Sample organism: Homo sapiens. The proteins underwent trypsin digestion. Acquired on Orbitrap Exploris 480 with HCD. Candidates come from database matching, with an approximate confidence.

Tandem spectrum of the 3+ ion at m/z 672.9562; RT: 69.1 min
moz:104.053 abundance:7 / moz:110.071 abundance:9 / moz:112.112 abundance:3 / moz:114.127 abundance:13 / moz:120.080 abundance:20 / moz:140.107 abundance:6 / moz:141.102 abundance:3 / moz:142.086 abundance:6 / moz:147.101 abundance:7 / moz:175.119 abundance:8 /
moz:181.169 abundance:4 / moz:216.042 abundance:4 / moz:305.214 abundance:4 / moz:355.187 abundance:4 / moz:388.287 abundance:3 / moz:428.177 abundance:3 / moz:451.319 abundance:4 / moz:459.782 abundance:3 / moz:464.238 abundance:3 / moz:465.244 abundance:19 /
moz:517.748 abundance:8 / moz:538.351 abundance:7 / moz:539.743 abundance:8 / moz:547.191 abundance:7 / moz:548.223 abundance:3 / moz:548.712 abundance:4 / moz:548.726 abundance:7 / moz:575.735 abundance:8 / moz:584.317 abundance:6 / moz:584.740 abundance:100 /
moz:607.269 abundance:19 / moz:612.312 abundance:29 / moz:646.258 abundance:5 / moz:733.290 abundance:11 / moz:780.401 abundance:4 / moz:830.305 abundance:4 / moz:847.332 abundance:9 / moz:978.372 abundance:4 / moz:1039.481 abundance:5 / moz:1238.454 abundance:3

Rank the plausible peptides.
(tmtpro)-C(cam)FPAGSDMNSVY(ph)ER, probability 0.99

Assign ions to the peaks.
[(104.05, "immonium M"), (120.08, "immonium F"), (175.12, "y1+"), (216.04, "immonium Y(ph)"), (305.21, "cleaved tag"), (428.18, "int. PAGSD"), (465.24, "b1+"), (547.19, "y3+"), (584.32, "a2+"), (612.31, "b2+"), (646.26, "y4+"), (733.29, "y5+"), (780.40, "b4+"), (830.31, "y6-NH3+"), (847.33, "y6+"), (978.37, "y7+"), (1039.48, "b7+")]

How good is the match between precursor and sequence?
Compared with the calculated m/z (672.9554), the error amounts to +1.2 ppm.

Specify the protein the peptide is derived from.
SH3 and multiple ankyrin repeat domains protein 2 (SHANK2, Q9UPX8), residues 805 to 818.

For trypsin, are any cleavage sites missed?
Zero.